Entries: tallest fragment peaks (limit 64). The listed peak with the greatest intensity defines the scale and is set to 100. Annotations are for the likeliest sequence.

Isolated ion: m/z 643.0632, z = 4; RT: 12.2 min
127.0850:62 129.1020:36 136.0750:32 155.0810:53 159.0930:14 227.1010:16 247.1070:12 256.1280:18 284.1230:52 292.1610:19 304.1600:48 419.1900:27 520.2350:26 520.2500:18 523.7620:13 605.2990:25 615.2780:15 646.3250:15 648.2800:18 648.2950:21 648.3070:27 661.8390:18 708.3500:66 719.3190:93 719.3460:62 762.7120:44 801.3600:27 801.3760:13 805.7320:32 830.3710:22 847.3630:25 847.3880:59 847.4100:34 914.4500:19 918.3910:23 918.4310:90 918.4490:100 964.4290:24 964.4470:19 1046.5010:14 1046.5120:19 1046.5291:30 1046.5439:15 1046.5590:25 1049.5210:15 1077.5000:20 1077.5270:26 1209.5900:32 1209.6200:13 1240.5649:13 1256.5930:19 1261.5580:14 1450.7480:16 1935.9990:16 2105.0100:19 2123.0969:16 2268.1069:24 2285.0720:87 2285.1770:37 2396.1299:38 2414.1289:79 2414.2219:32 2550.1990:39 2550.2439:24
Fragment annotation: 304.1600 is y2, 419.1900 is y3, 520.2350 is y4, 648.2950 is y5, 719.3190 is y6, 847.3880 is y7, 918.4310 is y8, 1046.5291 is y9, 523.7620 is y9++, 1209.5900 is y10, 605.2990 is y10++, 661.8390 is y11++, 1450.7480 is y12, 646.3250 is y16+++, 2123.0969 is y17, 708.3500 is y17+++, 762.7120 is y18+++, 805.7320 is y19+++, 1256.5930 is y20++, 155.0810 is b2, 284.1230 is b3, 830.3710 is y7-NH3, 2105.0100 is y17-H2O, 2268.1069 is y18-H2O, 615.2780 is b5-H2O, 127.0850 is a2, 256.1280 is a3, 227.1010 is PE internal, 136.0750 is immonium Y, 159.0930 is immonium W
Potential peptides:
* GPEYWDRNTQIYKAQAQTDRE, very strong
Molecular formula: C111H165N33O38; Error: +9.5 ppm; Explained intensity: 50%; Source protein: HLA class I histocompatibility antigen, B alpha chain (HLA-B, P01889); Residues: 80-100; Precursor neutral mass: 2568.224 Da

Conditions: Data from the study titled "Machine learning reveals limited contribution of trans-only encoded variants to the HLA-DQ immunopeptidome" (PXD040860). Sample organism: Homo sapiens. Conditions of this sample: run type: fraction series; strain: IHW09013; material: HLA-homozygous B lymphoblastoid cells; medium: RPMI with 15% fetal bovine serum and sodium pyruvate; extract: HLA-DQ-bound peptides (SPVL3 antibody affinity eluate); fraction: RP-HPLC fraction 19. No protease digestion was performed before the peptides were measured. The mass spectrometer was TripleTOF 5600.